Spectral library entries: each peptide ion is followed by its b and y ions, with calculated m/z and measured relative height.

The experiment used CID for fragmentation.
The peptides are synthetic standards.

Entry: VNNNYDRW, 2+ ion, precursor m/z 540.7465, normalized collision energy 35
205.097 26 y1
214.119 32 b2
328.162 8 b3
361.198 29 y2
377.169 5 y5++
434.191 29 y6++
438.702 14 b7++
442.204 49 b4
476.225 100 y3
491.212 39 y7++
605.268 21 b5
639.289 42 y4
720.295 31 b6
753.331 57 y5
867.374 91 y6
876.396 39 b7
981.417 9 y7

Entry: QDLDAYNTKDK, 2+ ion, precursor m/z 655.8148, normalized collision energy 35
244.093 17 b2
262.140 8 y2
357.177 17 b3
420.217 33 y7++
472.204 17 b4
477.730 17 y8++
491.282 25 y4
525.249 17 b9++
534.272 75 y9++
543.241 8 b5
582.762 42 b10++
591.786 58 y10++
605.325 42 y5
768.389 33 y6
839.426 100 y7
921.395 8 b8
954.453 42 y8
1067.537 42 y9
1164.517 17 b10

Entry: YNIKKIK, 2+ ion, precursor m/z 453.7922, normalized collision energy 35
147.113 11 y1
278.114 100 b2
372.261 33 y6++
388.292 22 y3
391.198 22 b3
516.387 44 y4
629.471 67 y5
647.388 22 b5
743.514 22 y6
760.472 44 b6

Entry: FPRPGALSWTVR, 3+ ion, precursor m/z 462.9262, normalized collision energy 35
175.119 11 y1
188.121 1 y3++
201.118 4 b3++
245.128 5 b2
249.645 2 b4++
274.187 24 y2
278.156 2 b5++
281.161 15 y4++
313.674 9 b6++
324.677 33 y5++
370.216 81 b7++
375.235 75 y3
381.219 10 y6++
401.230 7 b3
413.732 100 b8++
416.737 2 y7++
445.248 39 y8++
493.775 3 y9++
498.282 18 b4
506.772 36 b9++
555.304 4 b5
557.296 14 b10++
561.314 73 y4
571.825 26 y10++
606.830 2 b11++
620.352 52 y11++
626.341 43 b6
648.346 78 y5
739.425 44 b7
761.430 3 y6
826.457 14 b8

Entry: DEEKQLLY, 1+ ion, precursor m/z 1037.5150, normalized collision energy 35
374.119 3 b3
502.214 7 b4
536.308 3 y4
630.273 16 b5
664.403 5 y5
743.357 34 b6
793.445 8 y6
856.441 100 b7
922.488 4 y7

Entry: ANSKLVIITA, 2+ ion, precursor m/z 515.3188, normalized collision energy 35
191.103 30 y2
304.187 20 y3
417.271 25 y4
420.271 25 b8++
470.795 100 b9++
613.367 35 b6
629.423 10 y6
726.451 50 b7
839.535 90 b8
844.550 5 y8

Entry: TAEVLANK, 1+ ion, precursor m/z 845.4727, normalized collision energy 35
261.156 11 y2
302.135 19 b3
332.193 35 y3
401.203 21 b4
445.277 100 y4
514.287 29 b5
544.345 52 y5
585.324 42 b6
673.388 17 y6
699.367 21 b7
744.425 12 y7

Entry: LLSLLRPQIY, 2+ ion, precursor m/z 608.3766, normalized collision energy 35
182.081 6 y1
227.175 8 b2
295.165 7 y2
314.207 6 b3
395.235 1 y6++
427.292 9 b4
451.777 4 y7++
461.298 11 b8++
495.293 13 y8++
517.840 100 b9++
520.277 38 y4
540.376 11 b5
551.835 6 y9++
676.378 22 y5
696.477 40 b6
789.462 15 y6
902.546 4 y7
921.588 15 b8
989.578 26 y8
1034.672 17 b9

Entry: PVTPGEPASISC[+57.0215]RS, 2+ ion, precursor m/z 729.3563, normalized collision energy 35
298.176 22 b3
422.182 2 y3
439.213 3 y8++
452.250 2 b5
509.214 9 y4
581.293 87 b6
622.298 10 y5
631.296 100 y12++
676.835 7 b13++
680.830 1 y13++
709.330 6 y6
749.383 2 b8
780.367 1 y7
877.420 72 y8
949.499 3 b10
1006.462 4 y9
1063.484 6 y10
1160.536 99 y11
1261.584 18 y12

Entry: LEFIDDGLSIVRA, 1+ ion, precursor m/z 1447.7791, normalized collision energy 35
715.446 100 y7
830.473 39 y8
945.500 2 y9
1058.584 2 y10
1205.652 28 y11
1358.731 10 b12

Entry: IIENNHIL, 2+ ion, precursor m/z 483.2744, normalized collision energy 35
227.175 29 b2
245.186 2 y2
356.218 5 b3
361.185 4 b6++
370.190 2 y6++
382.245 2 y3
417.727 24 b7++
426.732 6 y7++
470.261 2 b4
496.288 2 y4
610.331 14 y5
721.363 14 b6
739.373 100 y6
834.447 4 b7
852.457 7 y7

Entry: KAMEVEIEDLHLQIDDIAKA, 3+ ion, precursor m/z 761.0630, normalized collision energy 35
218.150 2 y2
289.187 4 y3
331.180 1 b3
402.271 11 y4
460.222 2 b4
517.298 11 y5
559.291 7 b5
562.309 12 y10++
618.851 79 y11++
632.325 6 y6
648.319 30 b11++
676.364 7 y12++
688.333 6 b6
704.861 16 b12++
740.886 4 y13++
745.409 11 y7
768.890 10 b13++
797.428 10 y14++
801.417 6 b7
825.432 10 b14++
861.949 14 y15++
873.468 15 y8
882.945 19 b15++
911.483 15 y16++
930.460 5 b8
940.459 61 b16++
976.005 18 y17++
986.552 27 y9
997.001 37 b17++
1032.520 100 b18++
1041.525 33 y18++
1045.487 56 b9
1077.043 46 y19++
1096.567 2 b19++
1123.611 5 y10
1158.571 12 b10
1236.695 1 y11
1295.630 3 b11
1408.714 3 b12